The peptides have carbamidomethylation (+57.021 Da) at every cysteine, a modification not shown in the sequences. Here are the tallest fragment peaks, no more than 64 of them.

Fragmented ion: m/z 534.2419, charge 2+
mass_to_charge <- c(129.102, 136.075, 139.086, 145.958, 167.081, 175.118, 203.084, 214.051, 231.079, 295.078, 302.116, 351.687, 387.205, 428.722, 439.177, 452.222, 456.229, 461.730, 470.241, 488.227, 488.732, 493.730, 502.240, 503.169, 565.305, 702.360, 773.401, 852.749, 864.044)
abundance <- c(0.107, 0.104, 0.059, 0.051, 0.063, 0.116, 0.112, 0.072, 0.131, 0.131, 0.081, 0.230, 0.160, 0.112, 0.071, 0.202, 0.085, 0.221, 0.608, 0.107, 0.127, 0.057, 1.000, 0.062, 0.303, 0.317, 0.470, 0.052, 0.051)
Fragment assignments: y1 (175.118), y3 (452.222), y4 (565.305), y5 (702.360), y5²⁺ (351.687), y6 (773.401), y6²⁺ (387.205), b2 (295.078), b4 (503.169), b2-CH4SO (231.079), b3-CH4SO (302.116), parent-CH4SO²⁺ (502.240), immonium Y (136.075)
Peptide matches: {"M[Oxidation]M[Oxidation]AHLNYR": "99%"}
PTMs: oxidation on M1 and oxidation on M2
Formula: C44H70N14O13S2
Precursor error: +0.4 ppm
Bond coverage: 5 of 7
Protein match: Probable small nuclear ribonucleoprotein-associated protein B (snr-2, P91918)
Location: 9-16
Taxon: Caenorhabditis elegans
Precursor neutral mass: 1066.469 Da

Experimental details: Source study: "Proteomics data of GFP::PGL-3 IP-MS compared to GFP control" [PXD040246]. organism=Caenorhabditis elegans. Recorded for this sample: material: embryos; treatment: heat stress (26 °C); extract: GFP-Trap immunoprecipitation. For digestion, trypsin was used. Acquisition: HCD on Orbitrap Exploris 480.